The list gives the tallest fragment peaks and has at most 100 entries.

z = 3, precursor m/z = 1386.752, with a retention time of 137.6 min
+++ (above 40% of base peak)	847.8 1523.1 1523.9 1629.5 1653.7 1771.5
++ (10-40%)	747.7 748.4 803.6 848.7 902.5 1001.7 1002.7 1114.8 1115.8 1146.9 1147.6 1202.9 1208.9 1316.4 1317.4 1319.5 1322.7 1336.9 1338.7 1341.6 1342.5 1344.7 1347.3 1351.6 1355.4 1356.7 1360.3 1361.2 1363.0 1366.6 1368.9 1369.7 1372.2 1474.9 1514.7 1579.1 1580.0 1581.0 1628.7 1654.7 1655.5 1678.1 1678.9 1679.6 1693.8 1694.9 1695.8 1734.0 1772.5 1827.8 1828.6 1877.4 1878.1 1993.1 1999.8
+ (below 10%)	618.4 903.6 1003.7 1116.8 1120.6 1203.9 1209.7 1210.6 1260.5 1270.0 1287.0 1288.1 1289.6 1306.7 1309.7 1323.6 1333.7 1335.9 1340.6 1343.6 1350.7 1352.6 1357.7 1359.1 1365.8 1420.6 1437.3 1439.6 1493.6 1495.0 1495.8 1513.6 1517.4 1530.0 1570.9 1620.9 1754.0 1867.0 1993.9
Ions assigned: none
Suggested sequence: no peptide assigned

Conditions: Species sampled: Homo sapiens. Experimental condition: strain: HEK293T; material: cultured cells; extract: AHA-labelled newly synthesized proteins, streptavidin enrichment. Digestion protease: trypsin. Recorded with CID fragmentation (instrument: Orbitrap Fusion Lumos). Fragments were measured at unit resolution, so match them within 0.5 m/z.